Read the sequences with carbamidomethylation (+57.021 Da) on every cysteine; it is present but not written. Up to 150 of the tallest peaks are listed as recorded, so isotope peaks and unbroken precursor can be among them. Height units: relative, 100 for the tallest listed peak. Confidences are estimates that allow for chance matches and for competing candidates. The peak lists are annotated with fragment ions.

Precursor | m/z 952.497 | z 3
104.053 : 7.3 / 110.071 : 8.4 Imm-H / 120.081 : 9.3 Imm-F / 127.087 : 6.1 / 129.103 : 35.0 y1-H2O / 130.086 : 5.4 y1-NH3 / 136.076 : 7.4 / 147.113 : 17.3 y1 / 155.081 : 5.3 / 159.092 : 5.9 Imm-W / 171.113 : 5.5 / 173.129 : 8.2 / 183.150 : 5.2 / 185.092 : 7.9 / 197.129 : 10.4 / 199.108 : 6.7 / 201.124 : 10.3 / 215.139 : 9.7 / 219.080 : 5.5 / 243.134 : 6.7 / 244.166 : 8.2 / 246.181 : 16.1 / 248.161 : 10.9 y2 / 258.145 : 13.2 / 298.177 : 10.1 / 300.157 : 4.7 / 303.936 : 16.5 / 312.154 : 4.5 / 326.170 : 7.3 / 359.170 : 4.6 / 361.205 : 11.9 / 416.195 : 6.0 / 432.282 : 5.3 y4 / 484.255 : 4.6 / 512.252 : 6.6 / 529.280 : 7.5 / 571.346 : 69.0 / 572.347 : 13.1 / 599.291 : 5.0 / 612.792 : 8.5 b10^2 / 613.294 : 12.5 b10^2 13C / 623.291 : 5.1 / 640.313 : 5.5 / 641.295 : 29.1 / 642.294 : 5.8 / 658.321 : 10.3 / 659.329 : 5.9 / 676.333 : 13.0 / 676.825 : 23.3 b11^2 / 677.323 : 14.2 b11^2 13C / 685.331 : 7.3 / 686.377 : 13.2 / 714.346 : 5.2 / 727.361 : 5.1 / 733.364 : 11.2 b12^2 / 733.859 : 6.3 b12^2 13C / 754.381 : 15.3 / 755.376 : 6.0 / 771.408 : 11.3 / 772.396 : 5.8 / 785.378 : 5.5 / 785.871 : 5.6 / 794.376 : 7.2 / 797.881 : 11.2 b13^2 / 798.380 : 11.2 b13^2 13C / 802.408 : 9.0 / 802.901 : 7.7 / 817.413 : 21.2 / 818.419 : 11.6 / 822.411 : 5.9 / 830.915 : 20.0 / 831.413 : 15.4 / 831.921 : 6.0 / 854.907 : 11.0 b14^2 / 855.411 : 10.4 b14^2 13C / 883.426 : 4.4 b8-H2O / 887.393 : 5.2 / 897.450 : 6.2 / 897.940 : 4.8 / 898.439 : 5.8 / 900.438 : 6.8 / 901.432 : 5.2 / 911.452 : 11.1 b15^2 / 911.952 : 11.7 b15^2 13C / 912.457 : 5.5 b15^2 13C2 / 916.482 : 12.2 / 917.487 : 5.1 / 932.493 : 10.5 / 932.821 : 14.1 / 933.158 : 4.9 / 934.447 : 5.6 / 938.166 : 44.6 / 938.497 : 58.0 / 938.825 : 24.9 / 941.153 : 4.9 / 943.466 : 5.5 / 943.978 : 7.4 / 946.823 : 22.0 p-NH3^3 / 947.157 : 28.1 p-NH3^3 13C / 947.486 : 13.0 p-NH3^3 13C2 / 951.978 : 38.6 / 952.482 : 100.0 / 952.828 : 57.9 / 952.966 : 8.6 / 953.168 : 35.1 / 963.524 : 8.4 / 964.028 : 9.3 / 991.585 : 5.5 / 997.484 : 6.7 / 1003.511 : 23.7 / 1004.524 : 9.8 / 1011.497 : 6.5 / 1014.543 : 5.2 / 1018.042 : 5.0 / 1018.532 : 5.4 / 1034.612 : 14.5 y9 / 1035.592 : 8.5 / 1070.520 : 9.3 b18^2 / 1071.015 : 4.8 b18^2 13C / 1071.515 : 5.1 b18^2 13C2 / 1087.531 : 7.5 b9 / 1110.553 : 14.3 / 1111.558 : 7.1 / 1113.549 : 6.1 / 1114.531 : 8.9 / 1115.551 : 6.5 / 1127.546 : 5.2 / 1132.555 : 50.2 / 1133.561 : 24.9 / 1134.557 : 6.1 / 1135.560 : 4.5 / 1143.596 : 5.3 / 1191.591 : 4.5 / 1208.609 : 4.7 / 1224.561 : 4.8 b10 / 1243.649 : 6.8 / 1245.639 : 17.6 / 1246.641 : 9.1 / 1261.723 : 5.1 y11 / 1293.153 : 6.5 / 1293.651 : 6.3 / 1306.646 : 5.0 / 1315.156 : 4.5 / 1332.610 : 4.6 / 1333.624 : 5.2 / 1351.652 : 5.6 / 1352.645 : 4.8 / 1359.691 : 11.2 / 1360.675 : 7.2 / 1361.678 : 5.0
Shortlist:
1) KVNESTQNWHQLENIGNFIK(carb)AITK [40%]

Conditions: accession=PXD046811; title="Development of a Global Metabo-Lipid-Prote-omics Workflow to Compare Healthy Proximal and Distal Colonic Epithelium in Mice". Sample from Mus musculus. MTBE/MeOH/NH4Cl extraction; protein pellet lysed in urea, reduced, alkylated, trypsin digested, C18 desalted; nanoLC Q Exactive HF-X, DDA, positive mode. Recorded for this sample: genotype: wild type; health: healthy. The digestion used trypsin. The peptide ions were fragmented by HCD; the mass spectrometer was Q Exactive HF-X.